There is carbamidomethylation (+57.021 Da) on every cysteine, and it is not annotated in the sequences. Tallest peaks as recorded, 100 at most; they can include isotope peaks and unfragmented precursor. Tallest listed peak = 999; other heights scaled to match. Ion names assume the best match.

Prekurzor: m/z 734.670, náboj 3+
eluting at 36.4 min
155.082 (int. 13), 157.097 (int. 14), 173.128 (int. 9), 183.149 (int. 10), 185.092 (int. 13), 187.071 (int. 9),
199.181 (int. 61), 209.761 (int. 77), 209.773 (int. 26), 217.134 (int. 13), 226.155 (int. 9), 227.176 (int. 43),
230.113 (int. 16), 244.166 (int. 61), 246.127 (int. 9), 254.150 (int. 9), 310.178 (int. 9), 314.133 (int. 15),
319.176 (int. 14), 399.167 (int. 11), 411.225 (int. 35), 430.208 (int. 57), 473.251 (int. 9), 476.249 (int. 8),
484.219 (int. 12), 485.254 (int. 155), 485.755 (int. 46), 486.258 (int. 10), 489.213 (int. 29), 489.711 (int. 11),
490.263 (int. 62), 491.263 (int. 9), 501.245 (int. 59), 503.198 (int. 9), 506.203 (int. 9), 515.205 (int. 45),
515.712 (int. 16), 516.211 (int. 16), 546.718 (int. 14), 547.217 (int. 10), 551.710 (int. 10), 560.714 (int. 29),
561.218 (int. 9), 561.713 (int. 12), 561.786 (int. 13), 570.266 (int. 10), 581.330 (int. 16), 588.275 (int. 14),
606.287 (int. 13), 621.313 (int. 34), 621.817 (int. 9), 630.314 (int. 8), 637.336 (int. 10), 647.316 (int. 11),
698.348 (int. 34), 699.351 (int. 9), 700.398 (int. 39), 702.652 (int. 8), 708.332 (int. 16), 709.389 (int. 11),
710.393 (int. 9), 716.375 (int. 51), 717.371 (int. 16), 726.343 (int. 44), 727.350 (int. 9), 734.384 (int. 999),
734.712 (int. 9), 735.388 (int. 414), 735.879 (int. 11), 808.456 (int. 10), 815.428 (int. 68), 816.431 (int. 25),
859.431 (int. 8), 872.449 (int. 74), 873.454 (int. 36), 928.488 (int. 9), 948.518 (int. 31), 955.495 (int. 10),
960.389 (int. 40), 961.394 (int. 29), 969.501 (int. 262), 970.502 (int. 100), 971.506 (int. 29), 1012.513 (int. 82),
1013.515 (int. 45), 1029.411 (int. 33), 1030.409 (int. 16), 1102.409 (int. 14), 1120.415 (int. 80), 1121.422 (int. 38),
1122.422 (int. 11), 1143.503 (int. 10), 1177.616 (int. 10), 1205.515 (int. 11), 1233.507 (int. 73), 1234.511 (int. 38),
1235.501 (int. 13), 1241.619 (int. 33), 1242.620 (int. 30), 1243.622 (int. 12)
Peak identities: internal-PG at 155.082, a2 at 157.097, b2 at 185.092, y2-H2O at 226.155, internal-GTA at 230.113, y2 at 244.166, b3 at 314.133, b7(2+) at 399.167, y11-H2O(2+) at 476.249, y11(2+) at 485.254, y11(2+) iso1 at 485.755, y11(2+) iso2 at 486.258, b9-H2O(2+) at 551.710, b9(2+) at 560.714, b9(2+) iso1 at 561.218, y8 at 700.398, y9 at 815.428, y9 iso1 at 816.431, y10 at 872.449, y10 iso1 at 873.454, b8 at 960.389, b8 iso1 at 961.394, y11 at 969.501, y11 iso1 at 970.502, y11 iso2 at 971.506, b9-H2O at 1102.409, b9 at 1120.415, b9 iso1 at 1121.422, b9 iso2 at 1122.422, a10 at 1205.515, b10 at 1233.507, b10 iso1 at 1234.511
Match: SPEVSHCYCLPGN(deam)GGTAGLPK (99%)
Modified residues: deamidation on N13; Molecular formula: C93H144N26O32S2; Explained intensity: 33%; Protein: Phosphoribosylamine--glycine ligase (purD, P74232); Observed mass: 2200.988 Da; Stretches of unproven order: S1-P2, V4-C7, G14-L19, P20-K21

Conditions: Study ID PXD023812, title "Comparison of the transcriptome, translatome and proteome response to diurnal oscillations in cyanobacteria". The origin of the sample is Synechocystis sp. PCC 6803 substr. GT-I. Conditions of this sample: strain: PCC 6803 substrain GT-I; material: cells; medium: BG-11; setting: turbidostat photobioreactor, artificial day-night light regime, 7% CO2. Cleaved with trypsin. The peptide ions were fragmented by HCD; the mass spectrometer was Q Exactive HF.